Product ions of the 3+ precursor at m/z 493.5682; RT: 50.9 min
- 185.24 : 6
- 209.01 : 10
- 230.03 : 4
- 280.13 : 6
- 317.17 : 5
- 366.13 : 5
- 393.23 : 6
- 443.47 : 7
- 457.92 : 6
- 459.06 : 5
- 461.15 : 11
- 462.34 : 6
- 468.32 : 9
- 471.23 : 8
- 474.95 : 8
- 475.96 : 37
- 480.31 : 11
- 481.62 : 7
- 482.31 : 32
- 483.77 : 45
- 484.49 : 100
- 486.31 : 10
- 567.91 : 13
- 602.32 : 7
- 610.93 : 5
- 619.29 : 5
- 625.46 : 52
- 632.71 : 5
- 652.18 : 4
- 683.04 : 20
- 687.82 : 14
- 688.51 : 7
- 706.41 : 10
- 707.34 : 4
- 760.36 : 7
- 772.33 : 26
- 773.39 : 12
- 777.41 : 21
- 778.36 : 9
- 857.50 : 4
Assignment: NDDYWEGKPNLK (99%)
Explained intensity: 21%
Backbone bonds with an ion: 6 of 11
From protein: Peptide/nickel transport system substrate-binding protein (HNR31_003217, A0A7W0C114)
Taxon: Thermaerobacillus caldiproteolyticus
Marked peaks: y(4) = 471.23, y(7)^2 +EGK = 393.23, y(8)^2 +W = 486.31, y(9)^2 +Y = 567.91, y(10)^2 +D = 625.46, y(11)^2 +D = 683.04, b(2) +ND = 230.03, a(3) = 317.17

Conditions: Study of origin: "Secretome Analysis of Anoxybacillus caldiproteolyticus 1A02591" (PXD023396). Species: Thermaerobacillus caldiproteolyticus. The proteins had been digested by trypsin. MS/MS on LTQ Orbitrap Elite, fragmentation by CID. MS2 resolution: low (0.5 m/z tolerance).